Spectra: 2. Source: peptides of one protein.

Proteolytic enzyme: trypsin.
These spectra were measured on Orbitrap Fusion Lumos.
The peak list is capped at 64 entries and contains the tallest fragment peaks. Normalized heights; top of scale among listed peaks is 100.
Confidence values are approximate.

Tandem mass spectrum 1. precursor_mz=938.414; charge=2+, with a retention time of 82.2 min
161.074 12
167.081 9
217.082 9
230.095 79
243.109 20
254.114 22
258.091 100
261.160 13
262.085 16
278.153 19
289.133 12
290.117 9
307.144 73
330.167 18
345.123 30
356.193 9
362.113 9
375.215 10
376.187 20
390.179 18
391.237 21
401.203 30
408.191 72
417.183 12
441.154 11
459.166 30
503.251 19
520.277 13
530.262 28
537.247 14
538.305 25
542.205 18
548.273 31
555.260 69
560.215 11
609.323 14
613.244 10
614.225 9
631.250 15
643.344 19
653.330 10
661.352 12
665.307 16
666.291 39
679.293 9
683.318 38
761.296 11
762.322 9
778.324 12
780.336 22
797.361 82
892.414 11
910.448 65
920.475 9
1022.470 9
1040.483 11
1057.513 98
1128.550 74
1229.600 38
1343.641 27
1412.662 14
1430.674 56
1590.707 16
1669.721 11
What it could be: {"GMPC(+57.02)SNTAFLNQFTC(+57.02)K": 0.99}
Fragment assignments: y2 (307.144); y3 (408.191); y4 (555.260); y5 (683.318); y6 (797.361); y7 (910.448); y8 (1057.513); y9 (1128.550); y10 (1229.600); y11 (1343.641); y12 (1430.674); y13 (1590.707); y2-H2O (289.133); y2-NH3 (290.117); y3-H2O (390.179); y4-H2O (537.247); y5-H2O (665.307); y5-NH3 (666.291); y6-NH3 (780.336); y8-NH3 (1040.483); y12-H2O (1412.662); a2 (161.074); internal-PC(+57.02)-CO (230.095); internal-NQ (243.109); internal-PC(+57.02) (258.091); internal-FL (261.160); internal-TC(+57.02) (262.085); internal-PC(+57.02)S (345.123); internal-LNQ (356.193); internal-C(+57.02)SN (362.113); internal-PC(+57.02)SN (459.166); internal-PC(+57.02)SNT (560.215); internal-PC(+57.02)SNTA (631.250)

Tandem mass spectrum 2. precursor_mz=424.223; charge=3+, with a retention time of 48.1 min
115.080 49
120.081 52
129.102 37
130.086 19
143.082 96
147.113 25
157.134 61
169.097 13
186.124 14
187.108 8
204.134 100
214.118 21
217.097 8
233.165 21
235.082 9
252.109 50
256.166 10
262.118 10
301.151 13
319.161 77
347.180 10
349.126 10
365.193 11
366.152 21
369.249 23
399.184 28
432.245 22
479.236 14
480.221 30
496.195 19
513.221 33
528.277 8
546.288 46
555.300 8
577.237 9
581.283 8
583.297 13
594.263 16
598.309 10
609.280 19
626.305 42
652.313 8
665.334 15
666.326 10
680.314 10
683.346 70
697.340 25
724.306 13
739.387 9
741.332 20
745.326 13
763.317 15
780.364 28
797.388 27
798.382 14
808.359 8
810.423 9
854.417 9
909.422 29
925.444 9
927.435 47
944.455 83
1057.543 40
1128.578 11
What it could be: {"AAALFNHNIN(+0.98)GK": 0.99}
Fragment assignments: y1 (147.113); y2 (204.134); y3 (319.161); y4 (432.245); y5 (546.288); y6 (683.346); y7 (797.388); y8 (944.455); y9 (1057.543); y10 (1128.578); b2 (143.082); b3 (214.118); y1-H2O (129.102); y1-NH3 (130.086); y2-NH3 (187.108); y3-H2O (301.151); y6-NH3 (666.326); y7-NH3 (780.364); y8-NH3 (927.435); a3 (186.124); internal-NH (252.109); internal-AAL (256.166); internal-FN (262.118); internal-HNI (365.193); internal-NHN (366.152); internal-NHNI (479.236); internal-HNIN(+0.98) (480.221); internal-FNHN (513.221); Imm-F (120.081)

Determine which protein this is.
Cytosol aminopeptidase (g.25466, A0A1B6F785, Cuerna arida).

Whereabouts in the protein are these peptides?
AAALFNHNINGK (79-90), GMPCSNTAFLNQFTCK (483-498).

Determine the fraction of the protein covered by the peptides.
The covered part amounts to 28 of 558 residues (5%).